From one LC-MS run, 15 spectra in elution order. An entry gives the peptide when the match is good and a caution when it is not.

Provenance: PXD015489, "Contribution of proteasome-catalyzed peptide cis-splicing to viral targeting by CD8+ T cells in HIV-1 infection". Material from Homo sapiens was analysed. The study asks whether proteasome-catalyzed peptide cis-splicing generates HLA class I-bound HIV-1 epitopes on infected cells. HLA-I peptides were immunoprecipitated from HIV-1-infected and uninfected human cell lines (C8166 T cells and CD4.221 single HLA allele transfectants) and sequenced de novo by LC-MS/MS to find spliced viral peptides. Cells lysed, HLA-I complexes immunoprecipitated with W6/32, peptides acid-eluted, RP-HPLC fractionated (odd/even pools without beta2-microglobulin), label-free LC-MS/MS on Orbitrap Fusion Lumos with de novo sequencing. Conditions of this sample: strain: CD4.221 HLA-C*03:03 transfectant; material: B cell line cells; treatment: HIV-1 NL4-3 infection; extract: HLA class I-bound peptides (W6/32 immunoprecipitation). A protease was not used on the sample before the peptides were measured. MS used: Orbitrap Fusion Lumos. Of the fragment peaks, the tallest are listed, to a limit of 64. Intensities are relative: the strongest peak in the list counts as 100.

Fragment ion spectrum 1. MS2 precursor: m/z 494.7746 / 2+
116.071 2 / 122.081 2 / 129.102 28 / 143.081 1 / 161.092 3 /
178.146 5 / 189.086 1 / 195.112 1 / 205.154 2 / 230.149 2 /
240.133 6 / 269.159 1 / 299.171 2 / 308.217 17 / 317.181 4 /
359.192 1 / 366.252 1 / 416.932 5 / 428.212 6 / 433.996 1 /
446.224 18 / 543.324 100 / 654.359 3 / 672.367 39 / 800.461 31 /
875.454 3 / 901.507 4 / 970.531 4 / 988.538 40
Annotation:
| m/z | ion |
|---|---|
| 161.092 | a2 |
| 189.086 | b2 |
| 230.149 | int. TK |
| 299.171 | b3-H2O |
| 317.181 | b3 |
| 359.192 | int. TKE |
| 428.212 | b4-H2O |
| 446.224 | b4 |
| 543.324 | y5 |
| 654.359 | y6-H2O |
| 672.367 | y6 |
| 800.461 | y7 |
| 901.507 | y8 |
| 988.538 | parent |
Peptide matches:
  STKEPGRTL (0.95)
PTMs: none
Protein match: Ataxin-2-like protein (ATXN2L, Q8WWM7)
Precursor neutral mass: 987.535 Da
Order not fixed by the main ion series: P5-L9

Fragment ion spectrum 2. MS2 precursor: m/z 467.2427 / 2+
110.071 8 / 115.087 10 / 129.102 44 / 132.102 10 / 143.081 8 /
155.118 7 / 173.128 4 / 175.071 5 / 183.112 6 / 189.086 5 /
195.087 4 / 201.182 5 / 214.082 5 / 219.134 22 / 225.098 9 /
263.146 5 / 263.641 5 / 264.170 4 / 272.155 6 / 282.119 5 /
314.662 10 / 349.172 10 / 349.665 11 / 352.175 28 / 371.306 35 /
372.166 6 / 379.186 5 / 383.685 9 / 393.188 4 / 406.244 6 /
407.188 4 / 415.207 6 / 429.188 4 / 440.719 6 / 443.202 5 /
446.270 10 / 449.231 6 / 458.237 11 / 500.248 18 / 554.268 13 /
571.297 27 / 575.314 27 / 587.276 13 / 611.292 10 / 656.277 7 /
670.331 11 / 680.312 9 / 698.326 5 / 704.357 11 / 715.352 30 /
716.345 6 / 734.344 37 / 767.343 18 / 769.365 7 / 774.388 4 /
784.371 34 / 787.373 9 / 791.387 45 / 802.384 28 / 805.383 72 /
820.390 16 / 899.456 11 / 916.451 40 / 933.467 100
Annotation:
| m/z | ion |
|---|---|
| 110.071 | Imm-H |
| 132.102 | y1 |
| 175.071 | int. SS |
| 183.112 | b2-NH3 |
| 195.087 | int. HG |
| 219.134 | y2 |
| 225.098 | int. SH |
| 282.119 | int. SHG |
| 314.662 | b6(2+) |
| 349.172 | b7-H2O(2+) |
| 349.665 | b7-NH3(2+) |
| 372.166 | int. FSH |
| 429.188 | int. FSHG |
| 443.202 | int. AFSH |
| 458.237 | parent-H2O(2+) |
| 500.248 | y5 |
| 554.268 | b5-NH3 |
| 571.297 | b5 |
| 587.276 | y6 |
| 611.292 | b6-NH3 |
| 698.326 | b7-NH3 |
| 715.352 | b7 |
| 734.344 | y7 |
| 774.388 | a8 |
| 784.371 | b8-H2O |
| 787.373 | y8-H2O |
| 802.384 | b8 |
| 805.383 | y8 |
Peptide matches:
  KAFSHGSSL (0.95)
PTMs: none
Precursor neutral mass: 932.471 Da
Order not fixed by the main ion series: none

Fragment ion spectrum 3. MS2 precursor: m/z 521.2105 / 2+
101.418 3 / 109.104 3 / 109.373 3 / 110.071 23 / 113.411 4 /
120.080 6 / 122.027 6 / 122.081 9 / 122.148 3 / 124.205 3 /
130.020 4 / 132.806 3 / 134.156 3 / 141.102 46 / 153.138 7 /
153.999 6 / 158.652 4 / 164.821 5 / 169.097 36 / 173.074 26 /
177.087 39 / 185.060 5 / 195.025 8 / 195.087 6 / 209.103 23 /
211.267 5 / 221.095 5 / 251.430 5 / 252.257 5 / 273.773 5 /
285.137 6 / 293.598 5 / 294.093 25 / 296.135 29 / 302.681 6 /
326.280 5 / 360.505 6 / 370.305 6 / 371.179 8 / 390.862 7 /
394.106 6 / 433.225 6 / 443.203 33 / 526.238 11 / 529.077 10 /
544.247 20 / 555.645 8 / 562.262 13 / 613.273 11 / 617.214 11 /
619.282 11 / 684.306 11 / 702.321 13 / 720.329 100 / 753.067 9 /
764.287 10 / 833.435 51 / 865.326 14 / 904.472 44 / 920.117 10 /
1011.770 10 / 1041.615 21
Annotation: no ion series assigned
Peptide matches: unassigned
Precursor neutral mass: 1040.406 Da

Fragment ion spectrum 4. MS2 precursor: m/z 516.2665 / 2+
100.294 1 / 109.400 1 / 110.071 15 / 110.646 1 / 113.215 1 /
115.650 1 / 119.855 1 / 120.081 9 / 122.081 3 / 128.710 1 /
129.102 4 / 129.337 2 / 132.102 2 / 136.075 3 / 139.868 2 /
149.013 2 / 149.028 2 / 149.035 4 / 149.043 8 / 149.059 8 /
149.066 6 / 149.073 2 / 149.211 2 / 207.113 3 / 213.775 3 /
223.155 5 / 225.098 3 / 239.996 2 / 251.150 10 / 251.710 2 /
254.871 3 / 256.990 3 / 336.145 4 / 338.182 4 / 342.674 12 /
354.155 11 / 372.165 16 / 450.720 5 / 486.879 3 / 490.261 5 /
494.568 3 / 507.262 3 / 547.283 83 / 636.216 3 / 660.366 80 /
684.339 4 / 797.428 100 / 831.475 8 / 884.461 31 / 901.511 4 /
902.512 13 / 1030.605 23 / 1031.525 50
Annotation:
| m/z | ion |
|---|---|
| 110.071 | Imm-H |
| 120.081 | Imm-F |
| 132.102 | y1 |
| 207.113 | a2 |
| 223.155 | int. HL-CO |
| 225.098 | int. SH |
| 251.150 | int. HL |
| 338.182 | int. SHL |
| 354.155 | b3-H2O |
| 372.165 | b3 |
| 450.720 | b8(2+) |
| 490.261 | y4 |
| 507.262 | parent-H2O(2+) |
| 547.283 | y5 |
| 660.366 | y6 |
| 797.428 | y7 |
| 884.461 | y8 |
| 1031.525 | parent |
Peptide matches:
  FSHLGSRDL (0.98)
PTMs: none
Protein match: Capping protein, Arp2/3 and myosin-I linker protein 2 (CARMIL2, Q6F5E8)
Precursor neutral mass: 1030.518 Da
Order not fixed by the main ion series: S6-D8

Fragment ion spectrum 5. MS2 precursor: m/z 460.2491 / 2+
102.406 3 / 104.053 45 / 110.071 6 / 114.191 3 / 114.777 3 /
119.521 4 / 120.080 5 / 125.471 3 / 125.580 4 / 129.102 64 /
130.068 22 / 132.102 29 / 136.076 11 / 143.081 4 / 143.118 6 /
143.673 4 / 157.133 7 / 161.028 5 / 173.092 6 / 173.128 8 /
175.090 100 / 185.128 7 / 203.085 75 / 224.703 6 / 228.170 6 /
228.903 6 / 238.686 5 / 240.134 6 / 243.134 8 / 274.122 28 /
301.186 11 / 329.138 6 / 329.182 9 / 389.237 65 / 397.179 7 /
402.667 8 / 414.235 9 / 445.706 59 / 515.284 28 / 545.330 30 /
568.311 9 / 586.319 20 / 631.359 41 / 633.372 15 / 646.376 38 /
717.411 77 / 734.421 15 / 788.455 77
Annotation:
| m/z | ion |
|---|---|
| 104.053 | Imm-M |
| 132.102 | y1 |
| 143.081 | int. AA |
| 173.092 | int. AT |
| 175.090 | a2 |
| 203.085 | b2 |
| 228.170 | int. VK |
| 243.134 | y2-H2O |
| 274.122 | b3 |
| 329.182 | int. ATGV |
| 389.237 | y3 |
| 414.235 | int. GVKE |
| 545.330 | y5 |
| 646.376 | y6 |
| 717.411 | y7 |
| 788.455 | y8 |
Peptide matches:
  MAATGVKEL (0.95)
PTMs: none
Protein match: Intermembrane lipid transfer protein VPS13A (VPS13A, Q96RL7)
Precursor neutral mass: 918.484 Da
Order not fixed by the main ion series: G5-V6, K7-E8

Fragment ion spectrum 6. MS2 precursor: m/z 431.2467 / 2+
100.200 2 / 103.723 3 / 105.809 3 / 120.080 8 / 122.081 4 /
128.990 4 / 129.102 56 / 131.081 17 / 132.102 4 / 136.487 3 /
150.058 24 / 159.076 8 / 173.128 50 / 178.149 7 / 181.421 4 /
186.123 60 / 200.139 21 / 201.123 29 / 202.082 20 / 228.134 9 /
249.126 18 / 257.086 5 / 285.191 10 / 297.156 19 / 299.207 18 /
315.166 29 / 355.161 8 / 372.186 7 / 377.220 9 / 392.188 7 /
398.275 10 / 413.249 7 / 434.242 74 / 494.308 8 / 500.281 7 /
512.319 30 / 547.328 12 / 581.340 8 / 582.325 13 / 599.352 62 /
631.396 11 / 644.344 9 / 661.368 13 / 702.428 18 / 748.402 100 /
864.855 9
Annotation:
| m/z | ion |
|---|---|
| 150.058 | y1 |
| 173.128 | a2 |
| 186.123 | int. GK |
| 200.139 | int. NL-CO |
| 201.123 | b2 |
| 202.082 | int. SN |
| 228.134 | int. NL |
| 249.126 | y2 |
| 285.191 | int. GKV |
| 297.156 | b3-H2O |
| 299.207 | int. LGK |
| 315.166 | b3 |
| 372.186 | int. SNLG |
| 377.220 | y3 |
| 398.275 | int. LGKV |
| 413.249 | int. NLGK |
| 434.242 | y4 |
| 547.328 | y5 |
| 644.344 | y6-NH3 |
| 661.368 | y6 |
| 748.402 | y7 |
Peptide matches:
  ISNLGKVM (0.99)
PTMs: none
Protein match: Host cell factor 1 (HCFC1, P51610)
Precursor neutral mass: 860.479 Da
Order not fixed by the main ion series: none

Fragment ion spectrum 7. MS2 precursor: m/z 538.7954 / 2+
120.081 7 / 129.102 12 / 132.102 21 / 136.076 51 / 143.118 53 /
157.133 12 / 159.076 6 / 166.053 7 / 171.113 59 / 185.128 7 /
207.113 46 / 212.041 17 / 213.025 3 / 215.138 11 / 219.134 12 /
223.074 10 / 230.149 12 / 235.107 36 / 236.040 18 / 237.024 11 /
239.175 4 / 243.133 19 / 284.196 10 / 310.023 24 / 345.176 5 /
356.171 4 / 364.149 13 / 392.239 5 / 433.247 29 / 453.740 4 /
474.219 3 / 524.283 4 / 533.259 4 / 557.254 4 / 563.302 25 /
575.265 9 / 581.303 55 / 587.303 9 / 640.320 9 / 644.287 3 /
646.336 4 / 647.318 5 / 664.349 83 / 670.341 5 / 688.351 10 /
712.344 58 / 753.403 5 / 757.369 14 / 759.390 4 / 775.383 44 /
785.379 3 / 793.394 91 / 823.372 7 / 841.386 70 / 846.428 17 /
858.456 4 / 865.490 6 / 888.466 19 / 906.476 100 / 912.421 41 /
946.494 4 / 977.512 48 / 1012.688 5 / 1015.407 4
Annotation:
| m/z | ion |
|---|---|
| 132.102 | y1 |
| 143.118 | a2 |
| 157.133 | int. AL-CO |
| 171.113 | b2 |
| 185.128 | int. AL |
| 215.138 | int. LE-CO |
| 219.134 | y2 |
| 230.149 | int. TK |
| 243.133 | int. LE |
| 284.196 | b3 |
| 345.176 | int. TKD |
| 453.740 | y8(2+) |
| 474.219 | int. ETKD |
| 563.302 | y5 |
| 646.336 | y6-H2O |
| 647.318 | y6-NH3 |
| 664.349 | y6 |
| 775.383 | y7-H2O |
| 793.394 | y7 |
| 858.456 | b8 |
| 888.466 | y8-H2O |
| 906.476 | y8 |
| 977.512 | y9 |
Peptide matches:
  VALETKDTSL (0.98)
PTMs: none
Protein match: HAUS augmin-like complex subunit 1 (HAUS1, Q96CS2)
Precursor neutral mass: 1075.576 Da
Order not fixed by the main ion series: K6-T8
Probably mixed in: YAEMGTRTF, 2+, precursor 538.25. Ions: b2 235.107, b3 364.149, y4 524.283, y5 581.303, y6 712.344, y7 841.386, y8 912.421

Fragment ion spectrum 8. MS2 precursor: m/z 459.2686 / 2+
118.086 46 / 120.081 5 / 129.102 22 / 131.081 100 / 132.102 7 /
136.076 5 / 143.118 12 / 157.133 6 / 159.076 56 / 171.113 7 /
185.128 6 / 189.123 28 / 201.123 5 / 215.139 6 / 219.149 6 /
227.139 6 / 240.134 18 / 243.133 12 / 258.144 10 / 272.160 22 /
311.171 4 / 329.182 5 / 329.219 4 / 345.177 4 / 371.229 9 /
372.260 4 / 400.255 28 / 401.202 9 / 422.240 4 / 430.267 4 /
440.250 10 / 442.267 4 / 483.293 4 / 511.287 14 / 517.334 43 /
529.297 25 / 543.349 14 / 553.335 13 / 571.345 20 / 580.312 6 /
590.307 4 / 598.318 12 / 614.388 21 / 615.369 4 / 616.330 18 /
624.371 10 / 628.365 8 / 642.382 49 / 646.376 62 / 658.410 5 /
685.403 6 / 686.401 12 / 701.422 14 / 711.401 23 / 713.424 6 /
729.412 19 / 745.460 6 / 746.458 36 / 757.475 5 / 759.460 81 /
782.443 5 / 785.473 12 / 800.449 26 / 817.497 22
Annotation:
| m/z | ion |
|---|---|
| 118.086 | y1 |
| 131.081 | a2 |
| 157.133 | int. AL-CO |
| 159.076 | b2 |
| 171.113 | y2-H2O |
| 185.128 | int. AL |
| 189.123 | y2 |
| 201.123 | int. SL |
| 215.139 | int. LE-CO |
| 240.134 | int. EK-H2O |
| 243.133 | int. LE |
| 258.144 | int. EK |
| 272.160 | b3 |
| 329.219 | int. KSL |
| 345.177 | int. EKS |
| 371.229 | y4-H2O |
| 400.255 | int. KSLA |
| 401.202 | b4 |
| 442.267 | int. ALEK |
| 511.287 | b5-H2O |
| 517.334 | y5 |
| 529.297 | b5 |
| 598.318 | b6-H2O |
| 616.330 | b6 |
| 628.365 | y6-H2O |
| 646.376 | y6 |
| 701.422 | a7 |
| 711.401 | b7-H2O |
| 729.412 | b7 |
| 759.460 | y7 |
| 782.443 | b8-H2O |
| 800.449 | b8 |
Peptide matches:
  SALEKSLAV (0.95)
PTMs: none
Precursor neutral mass: 916.523 Da
Order not fixed by the main ion series: S1-A2

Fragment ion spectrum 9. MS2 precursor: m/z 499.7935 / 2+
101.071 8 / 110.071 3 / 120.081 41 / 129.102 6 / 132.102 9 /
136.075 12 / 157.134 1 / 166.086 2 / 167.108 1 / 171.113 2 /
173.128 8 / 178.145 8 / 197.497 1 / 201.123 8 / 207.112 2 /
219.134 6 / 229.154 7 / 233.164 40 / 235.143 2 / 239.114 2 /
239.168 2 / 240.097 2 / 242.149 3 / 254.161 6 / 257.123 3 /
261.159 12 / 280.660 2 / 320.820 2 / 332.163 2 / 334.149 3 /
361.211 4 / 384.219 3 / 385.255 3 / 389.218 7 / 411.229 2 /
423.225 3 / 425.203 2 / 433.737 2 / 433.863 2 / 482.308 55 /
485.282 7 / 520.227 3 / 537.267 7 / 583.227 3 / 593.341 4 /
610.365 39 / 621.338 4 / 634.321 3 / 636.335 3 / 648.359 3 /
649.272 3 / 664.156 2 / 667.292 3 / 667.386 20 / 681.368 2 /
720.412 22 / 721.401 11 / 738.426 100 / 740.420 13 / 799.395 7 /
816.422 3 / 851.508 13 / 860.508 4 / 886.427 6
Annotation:
| m/z | ion |
|---|---|
| 101.071 | Imm-Q |
| 120.081 | Imm-F |
| 132.102 | y1 |
| 229.154 | y2 |
| 233.164 | a2 |
| 242.149 | int. LQ |
| 254.161 | int. PR |
| 257.123 | int. QQ |
| 261.159 | b2 |
| 385.255 | y3 |
| 389.218 | b3 |
| 482.308 | y4 |
| 593.341 | y5-NH3 |
| 610.365 | y5 |
| 721.401 | y6-NH3 |
| 738.426 | y6 |
| 851.508 | y7 |
Peptide matches:
  FLQQPRPL (0.99)
PTMs: none
Protein match: Germinal center-associated signaling and motility protein (GCSAM, Q8N6F7)
Precursor neutral mass: 997.572 Da
Order not fixed by the main ion series: none

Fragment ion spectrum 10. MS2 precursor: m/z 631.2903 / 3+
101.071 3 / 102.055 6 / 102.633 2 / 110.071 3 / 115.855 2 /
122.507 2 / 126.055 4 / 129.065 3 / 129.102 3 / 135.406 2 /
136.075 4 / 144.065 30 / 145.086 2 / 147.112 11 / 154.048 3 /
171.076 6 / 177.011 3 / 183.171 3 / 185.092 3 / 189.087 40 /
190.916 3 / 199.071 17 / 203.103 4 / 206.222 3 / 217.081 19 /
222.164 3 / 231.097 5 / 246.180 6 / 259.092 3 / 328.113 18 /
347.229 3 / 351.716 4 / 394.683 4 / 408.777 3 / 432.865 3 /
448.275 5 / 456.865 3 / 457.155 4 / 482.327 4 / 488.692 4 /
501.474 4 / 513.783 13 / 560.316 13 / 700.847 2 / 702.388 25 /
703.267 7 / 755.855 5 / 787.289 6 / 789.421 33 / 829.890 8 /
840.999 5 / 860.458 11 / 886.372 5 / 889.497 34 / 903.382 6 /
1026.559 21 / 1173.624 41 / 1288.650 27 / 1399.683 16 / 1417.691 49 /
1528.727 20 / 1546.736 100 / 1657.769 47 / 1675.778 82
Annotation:
| m/z | ion |
|---|---|
| 101.071 | Imm-Q |
| 102.055 | Imm-E |
| 110.071 | Imm-H |
| 129.102 | y1-H2O |
| 147.112 | y1 |
| 185.092 | int. TT-H2O |
| 189.087 | a2 |
| 199.071 | b2-H2O |
| 203.103 | int. TT |
| 217.081 | b2 |
| 231.097 | int. TE |
| 246.180 | y2 |
| 259.092 | int. EE |
| 328.113 | b3-H2O |
| 347.229 | y3 |
| 448.275 | y4 |
| 457.155 | b4-H2O |
| 513.783 | y9(2+) |
| 889.497 | y8 |
| 1026.559 | y9 |
| 1173.624 | y10 |
| 1288.650 | y11 |
| 1399.683 | y12-H2O |
| 1417.691 | y12 |
| 1528.727 | y13-H2O |
| 1546.736 | y13 |
| 1657.769 | y14-H2O |
| 1675.778 | y14 |
Peptide matches:
  DTEEEDFHVDQVTTVK (0.99)
PTMs: none
Protein match: Alpha-1-antitrypsin (SERPINA1, P01009)
Precursor neutral mass: 1890.849 Da
Order not fixed by the main ion series: D1-T2, V9-V12

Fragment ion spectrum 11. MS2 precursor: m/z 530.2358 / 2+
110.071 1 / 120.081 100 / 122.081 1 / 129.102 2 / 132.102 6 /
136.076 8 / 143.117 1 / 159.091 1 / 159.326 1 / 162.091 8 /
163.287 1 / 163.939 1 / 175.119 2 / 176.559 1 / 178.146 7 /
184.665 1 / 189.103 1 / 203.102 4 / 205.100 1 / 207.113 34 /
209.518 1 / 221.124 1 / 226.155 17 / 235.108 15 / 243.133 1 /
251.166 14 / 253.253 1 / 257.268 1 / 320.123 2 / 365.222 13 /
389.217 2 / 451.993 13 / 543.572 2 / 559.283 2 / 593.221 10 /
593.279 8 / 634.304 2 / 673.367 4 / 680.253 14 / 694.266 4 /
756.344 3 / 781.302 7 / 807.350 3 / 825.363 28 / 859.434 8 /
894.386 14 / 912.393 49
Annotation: no ion series assigned
Peptide matches: unassigned
Precursor neutral mass: 1058.457 Da

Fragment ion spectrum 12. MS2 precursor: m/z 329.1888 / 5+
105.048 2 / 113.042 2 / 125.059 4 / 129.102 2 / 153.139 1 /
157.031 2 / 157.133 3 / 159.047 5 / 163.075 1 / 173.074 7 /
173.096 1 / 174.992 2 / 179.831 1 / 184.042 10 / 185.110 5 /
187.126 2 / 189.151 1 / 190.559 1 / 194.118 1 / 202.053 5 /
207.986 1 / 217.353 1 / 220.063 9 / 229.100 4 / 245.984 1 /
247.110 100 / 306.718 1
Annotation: no ion series assigned
Peptide matches: not identified
Precursor neutral mass: 1640.908 Da

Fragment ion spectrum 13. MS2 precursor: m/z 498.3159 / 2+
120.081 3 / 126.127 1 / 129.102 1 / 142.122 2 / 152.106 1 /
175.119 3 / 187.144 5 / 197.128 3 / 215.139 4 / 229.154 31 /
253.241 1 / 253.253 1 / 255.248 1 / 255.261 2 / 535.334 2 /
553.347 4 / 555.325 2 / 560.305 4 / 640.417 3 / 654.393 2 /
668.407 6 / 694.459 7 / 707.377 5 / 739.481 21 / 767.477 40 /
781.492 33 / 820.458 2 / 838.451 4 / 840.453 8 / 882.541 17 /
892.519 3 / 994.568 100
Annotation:
| m/z | ion |
|---|---|
| 187.144 | a2 |
| 197.128 | b2-H2O |
| 215.139 | b2 |
| 229.154 | y2 |
| 555.325 | b5 |
| 640.417 | a6 |
| 668.407 | b6 |
| 694.459 | y6 |
| 739.481 | a7 |
| 767.477 | b7 |
| 781.492 | y7 |
| 882.541 | y8 |
Peptide matches:
  LTSPRIVPL (0.99)
PTMs: none
Protein match: Mitogen-activated protein kinase kinase kinase 14 (MAP3K14, Q99558)
Precursor neutral mass: 994.617 Da
Order not fixed by the main ion series: P4-R5, P8-L9

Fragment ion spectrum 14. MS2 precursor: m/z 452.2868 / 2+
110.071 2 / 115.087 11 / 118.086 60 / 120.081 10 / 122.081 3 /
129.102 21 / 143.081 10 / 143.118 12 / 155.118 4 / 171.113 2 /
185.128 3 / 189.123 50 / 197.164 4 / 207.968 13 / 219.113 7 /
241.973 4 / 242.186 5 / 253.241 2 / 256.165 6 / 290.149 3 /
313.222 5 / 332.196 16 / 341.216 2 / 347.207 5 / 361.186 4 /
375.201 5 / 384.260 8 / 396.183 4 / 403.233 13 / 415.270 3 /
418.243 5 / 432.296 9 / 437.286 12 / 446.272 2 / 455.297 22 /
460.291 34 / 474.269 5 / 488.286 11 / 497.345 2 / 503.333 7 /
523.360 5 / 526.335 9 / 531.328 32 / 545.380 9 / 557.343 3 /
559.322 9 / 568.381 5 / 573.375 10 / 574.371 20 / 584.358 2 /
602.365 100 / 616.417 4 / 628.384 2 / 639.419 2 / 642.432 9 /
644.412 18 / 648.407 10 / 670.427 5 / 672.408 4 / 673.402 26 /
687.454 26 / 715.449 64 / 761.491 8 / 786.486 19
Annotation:
| m/z | ion |
|---|---|
| 115.087 | a2 |
| 118.086 | y1 |
| 120.081 | Imm-F |
| 143.081 | b2 |
| 171.113 | y2-H2O |
| 185.128 | int. AI |
| 189.123 | y2 |
| 219.113 | int. AF |
| 242.186 | int. IK |
| 256.165 | b3 |
| 313.222 | int. AIK |
| 332.196 | int. AFI |
| 347.207 | int. KAF |
| 384.260 | b4 |
| 403.233 | int. AFIA |
| 437.286 | b5-H2O |
| 455.297 | b5 |
| 460.291 | int. IKAF |
| 574.371 | a6 |
| 584.358 | b6-H2O |
| 602.365 | b6 |
| 648.407 | y6 |
| 687.454 | a7 |
| 715.449 | b7 |
| 761.491 | y7 |
| 786.486 | b8 |
Peptide matches:
  AAIKAFIAV (0.95)
PTMs: none
Protein match: Cyclin-D1-binding protein 1 (CCNDBP1, O95273)
Precursor neutral mass: 902.559 Da
Order not fixed by the main ion series: none

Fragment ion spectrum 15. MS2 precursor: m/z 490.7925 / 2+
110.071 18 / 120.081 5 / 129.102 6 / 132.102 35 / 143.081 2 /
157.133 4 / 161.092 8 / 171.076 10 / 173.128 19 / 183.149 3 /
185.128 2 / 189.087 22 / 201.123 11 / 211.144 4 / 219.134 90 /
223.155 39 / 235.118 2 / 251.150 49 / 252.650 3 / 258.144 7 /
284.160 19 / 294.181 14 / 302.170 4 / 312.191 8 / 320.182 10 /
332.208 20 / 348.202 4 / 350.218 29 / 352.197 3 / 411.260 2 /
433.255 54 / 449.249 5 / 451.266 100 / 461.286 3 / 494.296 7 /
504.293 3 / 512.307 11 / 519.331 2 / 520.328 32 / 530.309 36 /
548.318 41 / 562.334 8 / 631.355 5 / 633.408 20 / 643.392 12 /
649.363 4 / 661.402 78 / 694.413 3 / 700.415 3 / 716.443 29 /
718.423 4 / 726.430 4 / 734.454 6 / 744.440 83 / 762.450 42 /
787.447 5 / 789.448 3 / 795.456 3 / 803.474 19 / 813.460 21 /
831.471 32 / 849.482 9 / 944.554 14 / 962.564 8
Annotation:
| m/z | ion |
|---|---|
| 110.071 | Imm-H |
| 132.102 | y1 |
| 161.092 | int. TS-CO |
| 171.076 | int. TS-H2O |
| 183.149 | int. PL-CO |
| 189.087 | int. TS |
| 201.123 | y2-H2O |
| 211.144 | int. PL |
| 219.134 | y2 |
| 223.155 | a2 |
| 251.150 | b2 |
| 294.181 | int. TPL-H2O |
| 302.170 | y3-H2O |
| 312.191 | int. TPL |
| 320.182 | y3 |
| 332.208 | b3-H2O |
| 350.218 | b3 |
| 411.260 | int. IVTP |
| 433.255 | b4-H2O |
| 451.266 | b4 |
| 512.307 | y5-H2O |
| 548.318 | b5 |
| 633.408 | a6 |
| 643.392 | b6-H2O |
| 661.402 | b6 |
| 734.454 | a7 |
| 744.440 | b7-H2O |
| 762.450 | b7 |
| 831.471 | b8-H2O |
| 849.482 | b8 |
Peptide matches:
  HIVTPLTSL (0.95)
PTMs: none
Protein match: Inter-alpha-trypsin inhibitor heavy chain H2 (ITIH2, P19823)
Precursor neutral mass: 979.570 Da
Order not fixed by the main ion series: H1-I2